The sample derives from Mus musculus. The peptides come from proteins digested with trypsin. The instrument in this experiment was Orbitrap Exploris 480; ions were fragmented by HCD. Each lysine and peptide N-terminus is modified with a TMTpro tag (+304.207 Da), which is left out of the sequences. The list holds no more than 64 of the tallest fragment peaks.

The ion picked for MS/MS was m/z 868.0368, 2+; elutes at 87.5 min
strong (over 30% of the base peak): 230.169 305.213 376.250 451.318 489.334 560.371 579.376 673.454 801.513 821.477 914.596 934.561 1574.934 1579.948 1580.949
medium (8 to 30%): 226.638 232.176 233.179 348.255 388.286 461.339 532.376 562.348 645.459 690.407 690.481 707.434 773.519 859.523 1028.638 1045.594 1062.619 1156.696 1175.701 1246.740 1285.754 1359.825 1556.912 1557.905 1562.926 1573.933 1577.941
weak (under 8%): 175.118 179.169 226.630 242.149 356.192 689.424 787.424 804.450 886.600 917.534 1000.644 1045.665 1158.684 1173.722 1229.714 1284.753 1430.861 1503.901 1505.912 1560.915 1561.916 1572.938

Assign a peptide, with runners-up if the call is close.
{"ALALQLNQQK": "99%"}

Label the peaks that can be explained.
int LQ (242.149); whole tag (305.213); a1+ (348.255); int QLN (356.192); b1+ (376.250); y1+ (451.318); a2+ (461.339); b2+ (489.334); a3+ (532.376); b3+ (560.371); y2-NH3+ (562.348); y2+ (579.376); a4+ (645.459); b4+ (673.454); y3-H2O+ (689.424); y3-NH3+ (690.407); y3+ (707.434); a5+ (773.519); b5+ (801.513); y4-NH3+ (804.450); y4+ (821.477); precursor-NH3++ (859.523); a6+ (886.600); b6+ (914.596); y5-NH3+ (917.534); y5+ (934.561); a7+ (1000.644); b7+ (1028.638); y6-NH3+ (1045.594); y6+ (1062.619); b8+ (1156.696); y7-NH3+ (1158.684); y7+ (1175.701); y8-NH3+ (1229.714); y8+ (1246.740); b9+ (1284.753); b9+ M+1 (1285.754); y9+ (1359.825)